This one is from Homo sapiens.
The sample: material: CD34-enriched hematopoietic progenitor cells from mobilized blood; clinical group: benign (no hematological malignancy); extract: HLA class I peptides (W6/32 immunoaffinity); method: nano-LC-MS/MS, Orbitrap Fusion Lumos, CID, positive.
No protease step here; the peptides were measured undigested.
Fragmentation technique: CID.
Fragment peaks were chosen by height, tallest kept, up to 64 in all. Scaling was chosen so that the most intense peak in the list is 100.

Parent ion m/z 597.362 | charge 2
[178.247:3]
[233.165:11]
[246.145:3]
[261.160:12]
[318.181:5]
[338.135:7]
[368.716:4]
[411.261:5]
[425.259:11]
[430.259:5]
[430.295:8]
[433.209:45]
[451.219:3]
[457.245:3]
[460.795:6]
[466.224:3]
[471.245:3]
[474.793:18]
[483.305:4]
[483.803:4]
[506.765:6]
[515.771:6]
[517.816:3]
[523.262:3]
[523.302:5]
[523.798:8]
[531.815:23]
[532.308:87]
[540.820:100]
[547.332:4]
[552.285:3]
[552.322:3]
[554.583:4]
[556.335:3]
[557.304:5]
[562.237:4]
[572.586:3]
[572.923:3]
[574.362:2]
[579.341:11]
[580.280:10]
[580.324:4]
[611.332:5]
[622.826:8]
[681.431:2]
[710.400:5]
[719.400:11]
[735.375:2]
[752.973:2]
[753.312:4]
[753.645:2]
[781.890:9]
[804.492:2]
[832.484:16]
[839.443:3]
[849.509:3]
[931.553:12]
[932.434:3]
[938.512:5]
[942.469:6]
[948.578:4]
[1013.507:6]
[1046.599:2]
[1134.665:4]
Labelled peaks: 246.145 (y2), 368.716 (b5++), 849.509 (b6), 425.259 (b6++), 948.578 (b7), 474.793 (b7++), 531.815 (b8++), 556.335 (b4-NH3), 719.400 (b5-NH3), 832.484 (b6-NH3), 931.553 (b7-NH3), 523.302 (b8-NH3++)
Plausible peptides: {"RRFLYIVNL": "98%"}
Formula: C57H92N16O12
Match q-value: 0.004
Species: Homo sapiens
Order not shown by the fragments: R1-Y5